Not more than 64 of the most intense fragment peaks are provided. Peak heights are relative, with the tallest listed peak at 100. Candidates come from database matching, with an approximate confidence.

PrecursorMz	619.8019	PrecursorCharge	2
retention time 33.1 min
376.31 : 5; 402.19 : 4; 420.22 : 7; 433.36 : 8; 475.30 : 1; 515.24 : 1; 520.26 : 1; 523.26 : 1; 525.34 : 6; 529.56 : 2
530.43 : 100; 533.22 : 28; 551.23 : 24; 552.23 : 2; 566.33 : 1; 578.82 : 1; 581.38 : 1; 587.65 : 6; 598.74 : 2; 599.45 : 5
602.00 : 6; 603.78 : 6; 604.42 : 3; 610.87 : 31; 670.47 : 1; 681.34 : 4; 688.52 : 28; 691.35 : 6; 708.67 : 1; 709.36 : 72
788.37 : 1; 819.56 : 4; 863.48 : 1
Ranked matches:
1. [Acetyl]-M[Oxidation]ETMASPGK[TMT6plex] (99%)
Modified residues: acetylation on the N-terminus, oxidation on M1 and a TMT 6/10/11-plex tag on K9; Elemental formula: C48[13C]4H88N11[15N]O18S2; Theoretical neutral mass: 1237.5886 Da; Precursor error: +0.6 ppm; Matched intensity: 90%; Bond coverage: 6 of 8; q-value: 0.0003; Protein: Importin subunit alpha-7 (KPNA6, O60684); Position in protein: 1-9; Organism: Homo sapiens; Residues the ladder does not order: E2-T3, A5-S6
Marked peaks: 376.31 y(1) | 402.19 b(3)-H2O | 420.22 b(3) | 433.36 y(2) | 525.34 y(8)^2+ | 530.43 y(3) | 533.22 b(4)-H2O | 551.23 b(4) | 552.23 b(4) isotope | 599.45 y(4)-H2O | 604.42 b(5)-H2O | 610.87 precursor-H2O^2+ | 681.34 a(6) | 688.52 y(5) | 691.35 b(6)-H2O | 709.36 b(6) | 819.56 y(6)

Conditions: organism=Homo sapiens. The protein sample was treated with trypsin for digestion. Spectra from Orbitrap Fusion Lumos, fragmentation method CID. Fragment tolerance: 0.5 m/z.